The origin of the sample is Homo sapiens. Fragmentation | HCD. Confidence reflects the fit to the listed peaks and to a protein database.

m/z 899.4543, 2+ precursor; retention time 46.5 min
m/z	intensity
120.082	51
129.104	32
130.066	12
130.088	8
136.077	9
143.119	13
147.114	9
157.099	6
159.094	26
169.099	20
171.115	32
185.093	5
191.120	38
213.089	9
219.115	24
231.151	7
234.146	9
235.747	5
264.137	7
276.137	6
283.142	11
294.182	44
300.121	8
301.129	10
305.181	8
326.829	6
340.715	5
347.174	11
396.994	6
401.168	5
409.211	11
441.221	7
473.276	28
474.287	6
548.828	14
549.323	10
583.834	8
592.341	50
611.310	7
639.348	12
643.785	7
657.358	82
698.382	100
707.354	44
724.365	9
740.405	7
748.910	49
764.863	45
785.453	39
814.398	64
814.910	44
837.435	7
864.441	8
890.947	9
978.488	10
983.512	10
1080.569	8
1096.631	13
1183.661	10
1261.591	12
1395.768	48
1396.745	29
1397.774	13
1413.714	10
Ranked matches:
#1 N[Deamidated]WTPDSPTIKPSPAASK (confidence 80%)
#2 NWTPDSPTIKPSPAASK at M+1 (confidence 10%)
From protein: Thioredoxin-dependent peroxide reductase, mitochondrial (PRDX3, P30048)
Residues: 232-248
Species: Homo sapiens
Precursor neutral mass: 1796.894 Da
Explained peaks under the best match:
120.082	51	n/a
129.104	32	y1-H2O
130.066	12	n/a
130.088	8	y1-NH3
136.077	9	n/a
143.119	13	n/a
147.114	9	y1
157.099	6	internal-SP-CO
159.094	26	Imm-W
169.099	20	internal-PA
171.115	32	n/a
185.093	5	internal-SP
191.120	38	n/a
213.089	9	internal-PD
219.115	24	n/a
231.151	7	n/a
234.146	9	y2
235.747	5	n/a
264.137	7	n/a
276.137	6	n/a
283.142	11	n/a
294.182	44	n/a
300.121	8	internal-PDS
301.129	10	n/a
305.181	8	y3
326.829	6	n/a
340.715	5	n/a
347.174	11	n/a
396.994	6	n/a
401.168	5	internal-TPDS
409.211	11	n/a
441.221	7	n/a
473.276	28	y5
474.287	6	n/a
548.828	14	y11^2
549.323	10	n/a
583.834	8	y12-NH3^2
592.341	50	y12^2
611.310	7	internal-PDSPTI
639.348	12	y7-H2O
643.785	7	n/a
657.358	82	y7
698.382	100	y14^2
707.354	44	n/a
724.365	9	n/a
740.405	7	y15-NH3^2
748.910	49	y15^2
764.863	45	n/a
785.453	39	y8
814.398	64	n/a
814.910	44	n/a
837.435	7	n/a
864.441	8	n/a
890.947	9	p-NH3^2
978.488	10	n/a
983.512	10	n/a
1080.569	8	n/a
1096.631	13	y11
1183.661	10	y12
1261.591	12	n/a
1395.768	48	y14
1396.745	29	n/a
1397.774	13	n/a
1413.714	10	n/a